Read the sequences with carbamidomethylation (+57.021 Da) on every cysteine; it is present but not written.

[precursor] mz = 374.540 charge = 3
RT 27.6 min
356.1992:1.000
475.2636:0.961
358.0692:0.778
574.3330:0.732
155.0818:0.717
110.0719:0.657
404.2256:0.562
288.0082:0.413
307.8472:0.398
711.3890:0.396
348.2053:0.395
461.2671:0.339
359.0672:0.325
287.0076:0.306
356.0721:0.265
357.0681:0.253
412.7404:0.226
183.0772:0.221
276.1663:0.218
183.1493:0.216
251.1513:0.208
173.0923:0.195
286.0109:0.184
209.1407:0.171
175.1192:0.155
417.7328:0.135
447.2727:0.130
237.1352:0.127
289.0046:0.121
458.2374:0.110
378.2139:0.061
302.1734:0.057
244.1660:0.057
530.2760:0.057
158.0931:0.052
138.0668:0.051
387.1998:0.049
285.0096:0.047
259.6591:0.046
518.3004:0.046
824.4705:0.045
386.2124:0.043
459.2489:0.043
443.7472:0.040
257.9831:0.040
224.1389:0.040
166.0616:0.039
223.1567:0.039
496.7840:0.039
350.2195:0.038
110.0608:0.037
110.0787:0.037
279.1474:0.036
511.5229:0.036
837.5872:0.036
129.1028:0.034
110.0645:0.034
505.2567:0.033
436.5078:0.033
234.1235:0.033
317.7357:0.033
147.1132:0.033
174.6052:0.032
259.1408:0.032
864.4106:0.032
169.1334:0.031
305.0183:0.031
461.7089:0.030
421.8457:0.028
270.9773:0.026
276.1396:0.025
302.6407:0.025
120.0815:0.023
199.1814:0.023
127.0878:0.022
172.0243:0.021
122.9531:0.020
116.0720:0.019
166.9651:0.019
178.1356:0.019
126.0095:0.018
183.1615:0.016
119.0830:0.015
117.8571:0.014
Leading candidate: EAPLHVAQTR
Estimated probability: 90%
Next best: none
Chemical formula: C48H80N16O15; Matched intensity: 59%; Protein: Tektin-4 (TEKT4, Q8WW24); Organism: Homo sapiens; Precursor neutral mass: 1120.598 Da
Fragment matches:
175.12 y1
276.17 y2
404.23 y3
475.26 y4
574.33 y5
711.39 y6
356.20 y6^2
824.47 y7
412.74 y7^2
461.27 y8^2
307.85 y8^3
496.78 y9^2
158.09 y1-17
259.14 y2-17
386.21 y3-18
387.20 y3-17
458.24 y4-17
183.08 b2-18
530.28 b5-18
173.09 a2
209.14 internal HV-28
223.16 internal LH-28
237.14 internal HV
251.15 internal LH
348.21 internal PLH
350.22 internal LHV
447.27 internal PLHV
110.07 Imm-H

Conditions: Source organism: Homo sapiens. Digested with trypsin. How were the ions fragmented? By HCD.